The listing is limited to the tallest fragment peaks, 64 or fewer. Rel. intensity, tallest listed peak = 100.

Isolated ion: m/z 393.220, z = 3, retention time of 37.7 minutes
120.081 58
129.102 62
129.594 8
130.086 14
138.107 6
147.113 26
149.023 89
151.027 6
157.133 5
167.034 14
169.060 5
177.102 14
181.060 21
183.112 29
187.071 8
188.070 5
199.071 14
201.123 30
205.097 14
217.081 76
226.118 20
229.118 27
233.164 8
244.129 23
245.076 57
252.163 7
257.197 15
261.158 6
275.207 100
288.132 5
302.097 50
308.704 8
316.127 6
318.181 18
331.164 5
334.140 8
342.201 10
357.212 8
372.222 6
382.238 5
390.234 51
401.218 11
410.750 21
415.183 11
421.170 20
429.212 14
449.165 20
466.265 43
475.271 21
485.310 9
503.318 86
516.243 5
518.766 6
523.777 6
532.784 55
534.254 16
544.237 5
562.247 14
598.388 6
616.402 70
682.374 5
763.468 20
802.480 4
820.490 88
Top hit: LDEGFLLDKK
Confidence: 99%
Explained intensity: 82%; Bond coverage: 9 of 9; Protein: T-complex protein 1 subunit beta (CCT2, P78371); Protein positions: 214-223; Measured neutral mass: 1176.638 Da
Peak annotations:
- F immonium, 120.081
- y(1)-18, 129.102
- y(2)-17^2, 129.594
- y(1)-17, 130.086
- y(2)^2, 138.107
- y(1), 147.113
- internal-EG-18, 169.060
- internal-GF-28, 177.102
- internal-EG, 187.071
- a(2), 201.123
- internal-GF, 205.097
- internal-DE-28, 217.081
- b(2), 229.118
- internal-FL-28, 233.164
- internal-DK, 244.129
- internal-DE, 245.076
- y(4)^2, 252.163
- y(2)-18, 257.197
- internal-FL, 261.158
- y(2), 275.207
- internal-DEG, 302.097
- y(5)^2, 308.704
- internal-EGF-18, 316.127
- internal-GFL, 318.181
- internal-EGF, 334.140
- internal-LLD, 342.201
- internal-LDK, 357.212
- y(3)-18, 372.222
- y(6)^2, 382.238
- y(3), 390.234
- y(7)^2, 410.750
- b(4), 415.183
- internal-DEGF, 449.165
- y(8)-18^2, 466.265
- y(8)^2, 475.271
- y(4)-18, 485.310
- y(4), 503.318
- y(9)-18^2, 523.777
- y(9)^2, 532.784
- a(5), 534.254
- b(5)-18, 544.237
- b(5), 562.247
- y(5)-18, 598.388
- y(5), 616.402
- y(6), 763.468
- y(7)-18, 802.480
- y(7), 820.490

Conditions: Organism(s): Homo sapiens. The method of fragmentation was HCD.